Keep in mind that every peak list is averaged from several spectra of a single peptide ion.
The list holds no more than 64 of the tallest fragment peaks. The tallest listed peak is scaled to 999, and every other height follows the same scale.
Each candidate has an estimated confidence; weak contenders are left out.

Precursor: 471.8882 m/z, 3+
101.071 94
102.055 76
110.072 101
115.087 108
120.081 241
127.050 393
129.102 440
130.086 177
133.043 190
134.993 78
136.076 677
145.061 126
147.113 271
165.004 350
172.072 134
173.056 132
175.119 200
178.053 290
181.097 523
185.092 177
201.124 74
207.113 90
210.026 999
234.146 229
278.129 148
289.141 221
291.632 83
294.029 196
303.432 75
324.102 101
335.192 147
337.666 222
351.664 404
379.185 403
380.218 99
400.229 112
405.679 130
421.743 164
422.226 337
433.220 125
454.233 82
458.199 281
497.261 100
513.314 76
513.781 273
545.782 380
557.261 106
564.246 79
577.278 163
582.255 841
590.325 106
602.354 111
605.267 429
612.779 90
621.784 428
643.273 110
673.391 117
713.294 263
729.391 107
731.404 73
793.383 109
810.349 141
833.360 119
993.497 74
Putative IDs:
  YC(+57.02)PSIEDKVM(+15.99)R, high
PTMs: carbamidomethylation on C2 and oxidation on M10; Backbone bonds with an ion: 4 of 10; Protein: tRNA uridine 5-carboxymethylaminomethyl modification enzyme MnmG (mnmG, P0A6U3); Location: 276-286; Organism: Escherichia coli; Order taken from the database: Y1-C2, S4-I5, E6-M10
Annotated peaks:
101.071 94 none
102.055 76 Imm-E
110.072 101 none
115.087 108 none
120.081 241 none
127.050 393 none
129.102 440 none
130.086 177 none
133.043 190 Imm-C(cam)
134.993 78 none
136.076 677 Imm-Y
145.061 126 none
147.113 271 none
165.004 350 none
172.072 134 none
173.056 132 none
175.119 200 y1
178.053 290 none
181.097 523 none
185.092 177 none
201.124 74 none
207.113 90 none
210.026 999 none
234.146 229 none
278.129 148 none
289.141 221 none
291.632 83 none
294.029 196 none
303.432 75 none
324.102 101 b2
335.192 147 none
337.666 222 none
351.664 404 none
379.185 403 none
380.218 99 none
400.229 112 none
405.679 130 none
421.743 164 none
422.226 337 none
433.220 125 none
454.233 82 none
458.199 281 none
497.261 100 y8^2+
513.314 76 none
513.781 273 y9-CH4SO^2+
545.782 380 y9^2+
557.261 106 none
564.246 79 none
577.278 163 none
582.255 841 none
590.325 106 none
602.354 111 none
605.267 429 none
612.779 90 none
621.784 428 none
643.273 110 none
673.391 117 none
713.294 263 none
729.391 107 y6-CH4SO
731.404 73 none
793.383 109 y6
810.349 141 none
833.360 119 none
993.497 74 y8

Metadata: Sample from Escherichia coli. Acquired with HCD fragmentation.